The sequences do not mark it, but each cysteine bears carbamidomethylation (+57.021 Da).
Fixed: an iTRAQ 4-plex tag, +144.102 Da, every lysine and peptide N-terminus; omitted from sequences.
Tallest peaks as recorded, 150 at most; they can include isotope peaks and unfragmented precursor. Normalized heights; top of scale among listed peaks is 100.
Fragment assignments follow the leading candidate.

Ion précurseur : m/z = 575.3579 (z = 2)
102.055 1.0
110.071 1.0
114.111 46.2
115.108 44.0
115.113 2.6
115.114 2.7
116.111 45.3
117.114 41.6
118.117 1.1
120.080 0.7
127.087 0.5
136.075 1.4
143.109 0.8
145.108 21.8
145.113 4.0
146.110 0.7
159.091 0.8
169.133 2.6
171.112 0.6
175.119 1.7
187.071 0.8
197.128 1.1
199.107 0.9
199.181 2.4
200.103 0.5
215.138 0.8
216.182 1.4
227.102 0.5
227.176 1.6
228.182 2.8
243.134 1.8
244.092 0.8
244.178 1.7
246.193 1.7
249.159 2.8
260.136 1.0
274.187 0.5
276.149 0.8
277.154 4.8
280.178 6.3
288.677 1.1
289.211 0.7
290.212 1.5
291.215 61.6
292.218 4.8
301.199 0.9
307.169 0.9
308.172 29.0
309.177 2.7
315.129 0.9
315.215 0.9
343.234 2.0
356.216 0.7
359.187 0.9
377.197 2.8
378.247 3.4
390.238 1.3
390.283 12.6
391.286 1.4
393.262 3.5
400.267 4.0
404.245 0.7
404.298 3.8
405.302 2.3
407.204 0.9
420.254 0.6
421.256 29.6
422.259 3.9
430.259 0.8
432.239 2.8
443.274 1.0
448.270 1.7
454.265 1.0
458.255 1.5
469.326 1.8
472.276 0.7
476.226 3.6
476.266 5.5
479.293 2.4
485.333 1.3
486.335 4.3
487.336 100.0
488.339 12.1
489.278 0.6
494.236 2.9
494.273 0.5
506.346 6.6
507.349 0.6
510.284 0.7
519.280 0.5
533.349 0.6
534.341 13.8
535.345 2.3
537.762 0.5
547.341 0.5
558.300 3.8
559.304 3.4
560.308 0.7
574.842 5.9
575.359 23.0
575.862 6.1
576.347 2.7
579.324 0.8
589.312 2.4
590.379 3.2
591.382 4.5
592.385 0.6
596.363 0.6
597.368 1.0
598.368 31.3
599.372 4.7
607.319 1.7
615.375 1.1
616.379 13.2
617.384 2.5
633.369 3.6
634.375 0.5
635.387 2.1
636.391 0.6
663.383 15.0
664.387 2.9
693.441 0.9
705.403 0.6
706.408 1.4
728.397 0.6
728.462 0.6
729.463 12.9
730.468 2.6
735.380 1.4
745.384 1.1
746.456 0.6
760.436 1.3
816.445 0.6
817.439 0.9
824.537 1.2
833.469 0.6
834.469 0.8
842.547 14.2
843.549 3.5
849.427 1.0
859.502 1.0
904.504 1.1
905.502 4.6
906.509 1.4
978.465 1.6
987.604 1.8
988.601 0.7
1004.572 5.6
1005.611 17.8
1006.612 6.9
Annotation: 291.215 is y1, 390.283 is y2, 487.336 is y3, 616.379 is y4, 729.463 is y5, 842.547 is y6, 308.172 is b1, 421.256 is b2, 534.341 is b3, 663.383 is b4, 760.436 is b5, 859.502 is b6, 274.187 is y1-NH3, 469.326 is y3-H2O, 598.368 is y4-H2O, 824.537 is y6-H2O, 280.178 is a1, 393.262 is a2, 506.346 is a3, 635.387 is a4, 575.359 is precursor 2+, 169.133 is int. PV-CO, 197.128 is int. PV, 199.107 is int. EP-CO, 199.181 is int. LI-CO, 215.138 is int. IE-CO, 227.102 is int. EP, 227.176 is int. LI, 243.134 is int. IE, 356.216 is int. LIE, 102.055 is immonium E, 136.075 is immonium Y, 145.108 is cleaved tag, 114.111 is reporter, 115.108 is reporter, 115.113 is reporter, 115.114 is reporter, 116.111 is reporter, 117.114 is reporter, 118.117 is reporter 13C, 146.110 is cleaved tag 13C, 292.218 is y1 13C, 309.177 is b1 13C, 391.286 is y2 13C, 422.259 is b2 13C, 488.339 is y3 13C, 507.349 is a3 13C, 535.345 is b3 13C, 575.862 is precursor 2+ 13C, 599.372 is y4-H2O 13C, 617.384 is y4 13C, 636.391 is a4 13C, 664.387 is b4 13C, 730.468 is y5 13C, 843.549 is y6 13C
Match: YLIEPVK (confidence 0.99)
Modifications: only the fixed ones
Elemental formula: C50[13C]6H92N10[15N]2O13
Monoisotopic mass: 1148.7049 Da
Precursor mass error: -3.2 ppm
Share of listed intensity explained: 78%
Cleavages seen: 6 of 6
Order not shown by the fragments: none

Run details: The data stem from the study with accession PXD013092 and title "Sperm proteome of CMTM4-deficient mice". organism=Mus musculus. The protein sample was treated with trypsin for digestion. The instrument used was Q Exactive.